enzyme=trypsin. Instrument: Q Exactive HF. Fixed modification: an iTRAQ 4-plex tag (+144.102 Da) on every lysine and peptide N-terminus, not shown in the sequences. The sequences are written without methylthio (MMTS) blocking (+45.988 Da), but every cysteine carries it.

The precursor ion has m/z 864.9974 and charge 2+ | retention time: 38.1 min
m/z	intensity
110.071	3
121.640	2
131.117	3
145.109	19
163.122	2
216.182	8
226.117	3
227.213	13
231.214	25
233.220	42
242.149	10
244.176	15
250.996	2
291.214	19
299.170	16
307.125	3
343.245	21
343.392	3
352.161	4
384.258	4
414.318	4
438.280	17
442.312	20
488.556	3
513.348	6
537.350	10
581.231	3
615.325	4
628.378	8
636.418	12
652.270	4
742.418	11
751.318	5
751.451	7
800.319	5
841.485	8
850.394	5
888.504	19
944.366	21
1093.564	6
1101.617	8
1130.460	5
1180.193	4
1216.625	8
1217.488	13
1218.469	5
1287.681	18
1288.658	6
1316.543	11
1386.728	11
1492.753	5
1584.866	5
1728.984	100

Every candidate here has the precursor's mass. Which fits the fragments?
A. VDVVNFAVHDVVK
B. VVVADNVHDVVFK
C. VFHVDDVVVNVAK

B, that is, VVVADNVHDVVFK. b and y ions matched in the spectrum: 2 for A, 18 for B and 2 for C.

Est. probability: 99%
Assignments:
110.07	imm H
145.11	whole tag
216.18	a1
244.18	b1
291.21	y1
343.25	b2
352.16	int(VHD)
414.32	a3
438.28	y2
442.31	b3
513.35	b4
537.35	y3
628.38	b5
636.42	y4
742.42	b6
751.45	y5
841.49	b7
888.50	y6
1093.56	b9
1101.62	y8
1216.63	y9
1287.68	y10
1386.73	y11
1728.98	precursor